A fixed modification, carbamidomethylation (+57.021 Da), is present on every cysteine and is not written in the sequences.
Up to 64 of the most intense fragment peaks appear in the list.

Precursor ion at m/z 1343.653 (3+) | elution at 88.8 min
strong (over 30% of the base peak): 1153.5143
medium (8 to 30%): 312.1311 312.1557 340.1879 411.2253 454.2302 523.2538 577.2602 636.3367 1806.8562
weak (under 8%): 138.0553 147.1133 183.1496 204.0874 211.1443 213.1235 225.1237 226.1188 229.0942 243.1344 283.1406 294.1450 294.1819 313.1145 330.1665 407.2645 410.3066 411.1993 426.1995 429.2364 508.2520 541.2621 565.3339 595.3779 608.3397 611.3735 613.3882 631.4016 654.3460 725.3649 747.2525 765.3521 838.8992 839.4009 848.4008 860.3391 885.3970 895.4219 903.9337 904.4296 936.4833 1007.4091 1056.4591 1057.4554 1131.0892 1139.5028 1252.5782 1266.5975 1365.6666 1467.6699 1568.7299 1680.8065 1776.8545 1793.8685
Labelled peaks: 147.1133 (y1+), 294.1819 (y2+), 407.2645 (y3+), 565.3339 (y5+), 725.3649 (y6+), 885.3970 (y7+), 1056.4591 (y9+), 1153.5143 (y10+), 577.2602 (y10++), 1266.5975 (y11+), 1467.6699 (y13+), 1806.8562 (y16+), 903.9337 (y16++), 243.1344 (b2+), 330.1665 (b3+), 429.2364 (b4+), 654.3460 (b6+), 936.4833 (b10+), 1680.8065 (b18+), 895.4219 (y16-NH3++), 1365.6666 (y25-H2O++), 225.1237 (b2-H2O+), 312.1557 (b3-H2O+), 411.2253 (b4-H2O+), 636.3367 (b6-H2O+), 1776.8545 (b19-NH3+), 183.1496 (internal PL-CO), 211.1443 (internal PL), 226.1188 (internal PQ), 229.0942 (internal NN), 283.1406 (internal PQG), 340.1879 (internal PLE), 454.2302 (internal PLEN), 508.2520 (internal PQGPGA), 541.2621 (internal PLENS), 904.4296 (y16++ isotope), 1057.4554 (y9+ isotope)
Peptide call: ELSVPQGPGAGAESTGEIINNTVPLENSIPGNCCSALFK isolated at M+1
Reliability: high, 90%
Chemical formula: C171H275N47O61S2
Theoretical neutral mass: 4026.9303 Da
Intensity explained: 73%

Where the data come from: Source species: Homo sapiens. Proteins were cut into peptides with trypsin. Ion dissociation was performed by HCD.